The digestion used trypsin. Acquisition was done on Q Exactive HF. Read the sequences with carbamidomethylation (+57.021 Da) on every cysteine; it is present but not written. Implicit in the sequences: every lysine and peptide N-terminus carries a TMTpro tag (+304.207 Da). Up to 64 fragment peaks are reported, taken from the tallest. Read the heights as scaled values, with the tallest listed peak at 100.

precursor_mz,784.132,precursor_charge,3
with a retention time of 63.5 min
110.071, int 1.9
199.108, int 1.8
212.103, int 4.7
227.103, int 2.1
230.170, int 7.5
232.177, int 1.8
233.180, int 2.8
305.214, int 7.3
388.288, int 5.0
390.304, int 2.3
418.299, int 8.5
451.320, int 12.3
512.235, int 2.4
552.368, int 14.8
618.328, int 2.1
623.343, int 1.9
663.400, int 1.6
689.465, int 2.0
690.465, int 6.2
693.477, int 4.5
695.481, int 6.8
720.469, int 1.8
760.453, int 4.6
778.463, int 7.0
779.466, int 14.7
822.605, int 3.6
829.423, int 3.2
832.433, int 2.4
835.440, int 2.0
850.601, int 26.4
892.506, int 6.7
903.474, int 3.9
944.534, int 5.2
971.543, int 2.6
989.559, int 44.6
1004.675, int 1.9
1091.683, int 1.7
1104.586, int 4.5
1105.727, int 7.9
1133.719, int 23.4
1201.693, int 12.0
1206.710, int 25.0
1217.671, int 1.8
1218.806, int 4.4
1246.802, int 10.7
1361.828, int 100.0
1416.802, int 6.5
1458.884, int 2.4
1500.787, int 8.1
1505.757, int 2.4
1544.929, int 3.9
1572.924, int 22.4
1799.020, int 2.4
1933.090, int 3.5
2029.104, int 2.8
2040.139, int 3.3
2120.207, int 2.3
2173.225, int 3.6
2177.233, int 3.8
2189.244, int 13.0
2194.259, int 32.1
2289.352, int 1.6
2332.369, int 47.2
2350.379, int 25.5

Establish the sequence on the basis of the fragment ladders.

Charge 3+ and m/z 784.132 put the neutral mass of the precursor at 2349.374 Da.

y series (read from the C-terminus; start 19.018, water plus a proton):
y1 451.320: +432.302 = K(+304.21)
y2 552.368: +101.048 = T
y4 778.463: +226.095 = maybe E + P; order not shown
y5 892.506: +114.043 = N
y6 989.559: +97.053 = P
y7 1104.586: +115.027 = D
y8 1217.671: +113.085 = L/I
y 1500.787: +283.116 = maybe P + W; order not shown
y 1933.090: +432.303 = K(+304.21)
From: last y ion; to: whole peptide (MH+); difference: 417.29 = L/I with the terminal +304.21

Here is the b series, read from the N-terminus and starting from a proton (1.007):
b1 418.299: +417.292 = L/I with the terminal +304.21
b2 850.601: +432.302 = K(+304.21)
b4 1004.675: +154.074 = maybe G + P; order not shown
b5 1133.719: +129.044 = E
b6 1246.802: +113.083 = L/I
b7 1361.828: +115.026 = D
b8 1458.884: +97.056 = P
b9 1572.924: +114.040 = N
b11 1799.020: +226.096 = maybe E + P; order not shown
End of the b ladder to MH+ - H2O: 533.35 = maybe K(+304.21) + T; order not shown

Result: LK[gap 154.074]ELDPN[gap 226.096]TK, incomplete where a mass is shown. Read L as L or I.

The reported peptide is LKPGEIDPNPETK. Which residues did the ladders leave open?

PG weighs 154.074, for the gap of 154.074.
PE weighs 226.095, for the gap of 226.096.
Whole peptide: calculated 2349.373 Da, measured 2349.374.

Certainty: 99%
Annotation:
- 199.108: int. PE-CO
- 212.103: int. PN
- 227.103: int. PE
- 305.214: intact tag
- 390.304: a1
- 418.299: b1
- 451.320: y1
- 512.235: int. PGEID
- 552.368: y2
- 663.400: y3-H2O
- 760.453: y4-H2O
- 778.463: y4
- 822.605: a2
- 850.601: b2
- 892.506: y5
- 971.543: y6-H2O
- 989.559: y6
- 1004.675: b4
- 1104.586: y7
- 1105.727: a5
- 1133.719: b5
- 1217.671: y8
- 1218.806: a6
- 1246.802: b6
- 1361.828: b7
- 1458.884: b8
- 1500.787: y11
- 1544.929: a9
- 1572.924: b9
- 1799.020: b11
- 1933.090: y12
- 2350.379: precursor